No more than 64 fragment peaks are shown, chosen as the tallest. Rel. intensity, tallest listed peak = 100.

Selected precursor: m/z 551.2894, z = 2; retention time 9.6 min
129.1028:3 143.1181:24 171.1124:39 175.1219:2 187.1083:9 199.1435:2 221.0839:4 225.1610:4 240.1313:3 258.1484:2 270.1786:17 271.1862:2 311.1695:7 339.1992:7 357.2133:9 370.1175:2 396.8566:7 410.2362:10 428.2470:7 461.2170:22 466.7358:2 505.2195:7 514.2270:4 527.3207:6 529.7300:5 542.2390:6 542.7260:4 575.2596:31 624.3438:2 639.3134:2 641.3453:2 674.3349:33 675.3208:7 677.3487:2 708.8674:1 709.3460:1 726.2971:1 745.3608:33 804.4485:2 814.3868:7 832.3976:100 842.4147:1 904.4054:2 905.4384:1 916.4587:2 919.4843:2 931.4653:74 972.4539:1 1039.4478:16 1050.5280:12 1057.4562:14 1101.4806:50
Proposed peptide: AVVSAVNPC(cam)GK - confident, 99%
Modifications: carbamidomethylation on C9; Chemical formula: C46H80N14O15S; Precursor error: -0.5 ppm; Intensity explained: 71%; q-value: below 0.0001; Measured neutral mass: 1100.564 Da; Order not fixed by the main ion series: A1-V2, P8-K11
Identified fragments: 461.2170 (y4), 575.2596 (y5), 674.3349 (y6), 745.3608 (y7), 832.3976 (y8), 931.4653 (y9), 171.1124 (b2), 270.1786 (b3), 357.2133 (b4), 428.2470 (b5), 527.3207 (b6), 129.1028 (y1-18), 187.1083 (y2-17), 814.3868 (y8-18), 339.1992 (b4-18), 410.2362 (b5-18), 143.1181 (a2), 199.1435 (internal VV), 311.1695 (internal VNP)

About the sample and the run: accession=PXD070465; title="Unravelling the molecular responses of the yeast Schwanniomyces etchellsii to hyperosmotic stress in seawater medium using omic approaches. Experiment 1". The sample: organism: Schwanniomyces etchellsii; strain: CECT 11406; material: yeast cells. Digested with trypsin. Recorded on TripleTOF 6600+.